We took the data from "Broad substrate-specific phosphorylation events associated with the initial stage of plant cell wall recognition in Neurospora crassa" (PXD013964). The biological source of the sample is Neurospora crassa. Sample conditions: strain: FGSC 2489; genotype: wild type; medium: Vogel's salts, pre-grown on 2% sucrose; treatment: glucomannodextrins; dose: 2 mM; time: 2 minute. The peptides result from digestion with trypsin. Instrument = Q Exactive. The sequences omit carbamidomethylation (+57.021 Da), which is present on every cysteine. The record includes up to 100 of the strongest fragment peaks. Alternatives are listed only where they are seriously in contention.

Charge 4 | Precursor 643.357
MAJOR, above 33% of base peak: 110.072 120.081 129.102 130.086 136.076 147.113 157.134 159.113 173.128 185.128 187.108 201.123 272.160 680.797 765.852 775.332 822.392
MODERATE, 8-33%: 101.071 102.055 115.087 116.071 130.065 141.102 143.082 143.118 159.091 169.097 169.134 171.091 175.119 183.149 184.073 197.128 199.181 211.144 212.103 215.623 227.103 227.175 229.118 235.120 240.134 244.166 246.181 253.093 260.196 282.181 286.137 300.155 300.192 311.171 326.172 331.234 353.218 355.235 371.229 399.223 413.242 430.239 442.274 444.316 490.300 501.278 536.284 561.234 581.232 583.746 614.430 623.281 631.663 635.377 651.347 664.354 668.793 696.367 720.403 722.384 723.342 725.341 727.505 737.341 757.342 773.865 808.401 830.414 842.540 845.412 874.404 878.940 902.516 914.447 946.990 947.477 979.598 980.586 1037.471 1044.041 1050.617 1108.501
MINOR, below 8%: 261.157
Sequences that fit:
1. VSIAIPPHNDVDVYAHDIGLIAIK (high)
Modifications: none | Elemental formula: C118H188N30O34 | Monoisotopic mass: 2569.3904 Da | Intensity explained: 40% | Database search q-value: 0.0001 | Protein match: Sulfite reductase [NADPH] subunit beta (cys-4, Q7S8U6) | Neutral mass: 2569.399 Da | Order taken from the database: V1-S2, H8-Y14, G19-L20
Assignments: 110.07 is H immonium | 129.10 is y1-H2O | 130.09 is y1-NH3 | 136.08 is Y immonium | 147.11 is y1 | 159.11 is a2 | 169.10 is b2-H2O | 187.11 is b2 | 260.20 is y2 | 272.16 is int. SIA | 282.18 is b3-H2O | 286.14 is int. DIG | 300.19 is b3 | 331.23 is y3 | 353.22 is b4-H2O | 355.24 is int. GLIA | 371.23 is b4 | 399.22 is int. DIGL | 444.32 is y4 | 490.30 is y9(2+) | 614.43 is y6 | 631.66 is y17(3+) | 696.37 is y19(3+) | 727.51 is y7 | 842.54 is y8 | 946.99 is y17(2+) | 979.60 is y9 | 1044.04 is y19(2+) | 1050.62 is y10